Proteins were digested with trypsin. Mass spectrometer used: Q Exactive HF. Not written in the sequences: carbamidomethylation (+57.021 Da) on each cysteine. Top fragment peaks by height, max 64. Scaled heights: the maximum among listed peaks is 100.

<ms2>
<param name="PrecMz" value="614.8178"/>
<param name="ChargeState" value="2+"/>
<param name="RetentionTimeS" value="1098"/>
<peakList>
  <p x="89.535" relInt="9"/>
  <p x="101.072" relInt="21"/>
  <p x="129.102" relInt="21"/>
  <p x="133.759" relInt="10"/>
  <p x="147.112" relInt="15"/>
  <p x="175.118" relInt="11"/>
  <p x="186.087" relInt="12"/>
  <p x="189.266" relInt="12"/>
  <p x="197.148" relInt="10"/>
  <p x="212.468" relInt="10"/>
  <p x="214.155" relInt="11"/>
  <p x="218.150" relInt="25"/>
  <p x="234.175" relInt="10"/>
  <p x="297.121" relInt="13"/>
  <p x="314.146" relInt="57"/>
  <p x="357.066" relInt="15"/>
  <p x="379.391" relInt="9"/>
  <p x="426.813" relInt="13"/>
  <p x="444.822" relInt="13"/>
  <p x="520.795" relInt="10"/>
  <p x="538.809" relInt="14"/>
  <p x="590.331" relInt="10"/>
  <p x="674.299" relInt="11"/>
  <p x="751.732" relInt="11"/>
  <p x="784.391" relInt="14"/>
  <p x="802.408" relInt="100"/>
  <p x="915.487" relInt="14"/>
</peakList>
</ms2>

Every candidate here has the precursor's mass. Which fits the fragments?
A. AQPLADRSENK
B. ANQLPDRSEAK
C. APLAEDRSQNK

Candidate B. Matched b and y fragment ions: 1 for A, 7 for B and 1 for C.

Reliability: 99%
Assigned peaks:
mz,ion
101.072,immonium Q
129.102,y1-H2O
147.112,y1
186.087,b2
218.150,y2
297.121,b3-NH3
314.146,b3
590.331,y5
784.391,y7-H2O
802.408,y7
915.487,y8